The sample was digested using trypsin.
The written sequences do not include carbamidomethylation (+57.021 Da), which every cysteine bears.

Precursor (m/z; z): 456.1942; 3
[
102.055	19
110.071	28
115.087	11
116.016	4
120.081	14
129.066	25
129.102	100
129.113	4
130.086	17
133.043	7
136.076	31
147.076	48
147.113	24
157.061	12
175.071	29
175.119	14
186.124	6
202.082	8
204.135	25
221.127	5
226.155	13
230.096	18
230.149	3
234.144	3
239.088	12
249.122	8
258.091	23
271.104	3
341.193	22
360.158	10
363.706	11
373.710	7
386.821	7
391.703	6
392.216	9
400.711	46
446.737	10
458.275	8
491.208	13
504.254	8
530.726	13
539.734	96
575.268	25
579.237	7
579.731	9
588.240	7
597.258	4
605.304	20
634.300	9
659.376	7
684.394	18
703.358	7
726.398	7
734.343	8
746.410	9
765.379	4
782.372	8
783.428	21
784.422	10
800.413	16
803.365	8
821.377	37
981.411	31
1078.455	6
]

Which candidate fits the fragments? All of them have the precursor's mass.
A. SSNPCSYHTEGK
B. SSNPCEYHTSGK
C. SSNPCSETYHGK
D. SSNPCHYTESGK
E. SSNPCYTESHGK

C. b and y ions matched to peaks: 9 for A, 9 for B, 12 for C, 8 for D and 9 for E.

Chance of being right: 99%
What each peak is:
102.055  imm. E
110.071  imm. H
129.102  y1-H2O
130.086  y1-NH3
133.043  imm. C(cam)
136.076  imm. Y
147.076  a2
147.113  y1
157.061  b2-H2O
175.071  b2
186.124  y2-H2O
202.082  int SN
204.135  y2
230.096  int PC-CO
258.091  int PC
271.104  b3-H2O
341.193  y3
360.158  y9³⁺
491.208  y8²⁺
504.254  y4
530.726  y9-H2O²⁺
539.734  y9²⁺
588.240  y10-NH3²⁺
605.304  y5
734.343  y6
803.365  y7-H2O
821.377  y7
981.411  y8
1078.455  y9